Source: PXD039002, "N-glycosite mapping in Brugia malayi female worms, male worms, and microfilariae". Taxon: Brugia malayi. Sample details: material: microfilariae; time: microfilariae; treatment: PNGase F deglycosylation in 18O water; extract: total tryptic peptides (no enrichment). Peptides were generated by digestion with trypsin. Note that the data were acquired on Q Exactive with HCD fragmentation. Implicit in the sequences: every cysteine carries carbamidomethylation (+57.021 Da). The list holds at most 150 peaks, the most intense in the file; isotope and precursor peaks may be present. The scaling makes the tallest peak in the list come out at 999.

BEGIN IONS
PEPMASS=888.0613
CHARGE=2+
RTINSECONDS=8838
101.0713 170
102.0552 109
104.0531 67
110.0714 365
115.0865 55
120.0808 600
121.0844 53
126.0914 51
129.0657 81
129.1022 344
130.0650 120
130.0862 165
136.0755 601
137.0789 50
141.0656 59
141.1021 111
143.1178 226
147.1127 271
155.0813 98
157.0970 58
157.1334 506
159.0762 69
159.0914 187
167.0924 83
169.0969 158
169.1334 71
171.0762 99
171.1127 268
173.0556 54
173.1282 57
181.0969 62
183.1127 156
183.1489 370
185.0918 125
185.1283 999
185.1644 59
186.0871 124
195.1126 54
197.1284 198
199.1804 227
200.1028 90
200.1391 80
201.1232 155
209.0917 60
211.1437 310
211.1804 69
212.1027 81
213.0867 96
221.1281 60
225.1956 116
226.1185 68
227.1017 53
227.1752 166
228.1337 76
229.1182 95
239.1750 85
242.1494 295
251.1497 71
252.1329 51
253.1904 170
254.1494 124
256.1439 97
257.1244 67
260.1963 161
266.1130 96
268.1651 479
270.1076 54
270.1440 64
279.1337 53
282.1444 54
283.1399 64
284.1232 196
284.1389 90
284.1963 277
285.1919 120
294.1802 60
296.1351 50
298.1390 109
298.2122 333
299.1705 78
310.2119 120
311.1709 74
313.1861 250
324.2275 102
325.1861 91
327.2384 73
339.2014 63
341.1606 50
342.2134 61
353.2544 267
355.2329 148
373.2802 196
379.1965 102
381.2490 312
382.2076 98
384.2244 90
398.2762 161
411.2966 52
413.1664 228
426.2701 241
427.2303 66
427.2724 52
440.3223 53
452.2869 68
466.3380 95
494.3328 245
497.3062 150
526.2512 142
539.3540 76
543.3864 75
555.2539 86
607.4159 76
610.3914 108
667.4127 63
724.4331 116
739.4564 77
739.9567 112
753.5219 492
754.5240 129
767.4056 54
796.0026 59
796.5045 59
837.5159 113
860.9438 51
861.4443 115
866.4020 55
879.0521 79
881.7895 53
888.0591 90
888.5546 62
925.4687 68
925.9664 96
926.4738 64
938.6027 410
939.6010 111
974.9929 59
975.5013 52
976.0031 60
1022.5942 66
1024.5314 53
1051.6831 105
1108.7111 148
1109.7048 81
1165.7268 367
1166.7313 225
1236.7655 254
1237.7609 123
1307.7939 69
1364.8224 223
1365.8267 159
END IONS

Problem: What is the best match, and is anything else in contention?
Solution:
* IALLGAAGGIGQPLGLLLK (99%)

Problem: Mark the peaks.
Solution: 185.1283 (b2) | 157.1334 (a2) | 753.5219 (y7) | 268.1651 (PLG internal) | 938.6027 (y9) | 1165.7268 (y12) | 129.1022 (y1-18) | 298.2122 (b3) | 381.2490 (PLGL internal) | 242.1494 (LGA internal) | 284.1963 (LLG internal) | 147.1127 (y1) | 1236.7655 (y13) | 313.1861 (LGAA internal) | 494.3328 (PLGLL internal) | 1166.7313 (y12 iso1) | 1364.8224 (y15) | 373.2802 (y3) | 101.0713 (imm Q) | 130.0862 (y1-17) | 260.1963 (y2) | 1365.8267 (y15 iso1) | 355.2329 (ALLG internal) | 1108.7111 (y11) | 754.5240 (y7 iso1) | 186.0871 (AGG internal) | 1237.7609 (y13 iso1) | 724.4331 (b9) | 837.5159 (b10) | 739.9567 (y16^2 iso1) | 939.6010 (y9 iso1) | 610.3914 (b7) | 1051.6831 (y10) | 888.0591 (p^2) | 200.1028 (GAA internal) | 1109.7048 (y11 iso1) | 879.0521 (p-18^2) | 299.1705 (IGQ internal) | 739.4564 (y16^2) | 607.4159 (PLGLLL internal) | 539.3540 (b6) | 228.1337 (GGI internal) | 543.3864 (y5) | 1307.7939 (y14) | 257.1244 (GAAG internal) | 1022.5942 (b12) | 283.1399 (GQP internal) | 339.2014 (QPL internal) | 667.4127 (b8) | 888.5546 (p^2 iso1) | 796.0026 (y17^2) | 796.5045 (y17^2 iso1) | 411.2966 (b4)

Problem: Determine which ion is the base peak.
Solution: Assignment for m/z 185.1283: b2, i.e. the first 2 residues (IA), charge 1+.